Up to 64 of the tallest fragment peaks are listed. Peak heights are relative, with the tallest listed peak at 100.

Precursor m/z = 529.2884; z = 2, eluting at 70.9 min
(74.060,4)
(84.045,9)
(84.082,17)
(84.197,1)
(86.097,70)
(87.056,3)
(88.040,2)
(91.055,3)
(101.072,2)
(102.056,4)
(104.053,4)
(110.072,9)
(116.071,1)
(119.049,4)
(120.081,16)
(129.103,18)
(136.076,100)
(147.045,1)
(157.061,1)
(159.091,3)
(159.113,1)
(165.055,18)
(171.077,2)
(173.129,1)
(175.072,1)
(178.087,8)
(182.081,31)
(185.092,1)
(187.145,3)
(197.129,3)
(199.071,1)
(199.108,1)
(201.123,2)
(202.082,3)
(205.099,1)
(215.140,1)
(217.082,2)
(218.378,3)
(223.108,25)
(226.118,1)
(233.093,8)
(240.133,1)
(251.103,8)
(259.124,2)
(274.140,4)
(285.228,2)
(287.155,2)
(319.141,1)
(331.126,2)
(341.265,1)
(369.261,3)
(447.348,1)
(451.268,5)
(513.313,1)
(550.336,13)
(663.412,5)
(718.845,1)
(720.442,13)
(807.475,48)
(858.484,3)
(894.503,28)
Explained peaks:
182.081,y1 +Y
451.268,y3 +RL
550.336,y4 +V
720.442,y6 +GL
807.475,y7 +S
894.503,y8 +S
251.103,b2 +YS
233.093,b2-H2O
858.484,b8-H2O
223.108,a2
157.061,internal-SS-H2O
175.072,internal-SS
369.261,internal-LVR
86.097,Imm-L/I
136.076,Imm-Y
Matches:
1. YSSGLVRLY - 99%
PTMs: none; Elemental formula: C49H76N12O14; Calculated mass: 1056.5604 Da; Precursor error: +1.7 ppm; Neutral mass: 1056.562 Da; Order not shown by the fragments: G4-L5, R7-L8

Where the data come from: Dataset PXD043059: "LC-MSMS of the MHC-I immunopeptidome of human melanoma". The sample was taken from Homo sapiens. Conditions of this sample: extract: MHC class I immunoprecipitated peptides. Undigested sample; no protease applied. Mass spectrometer: orbitrap.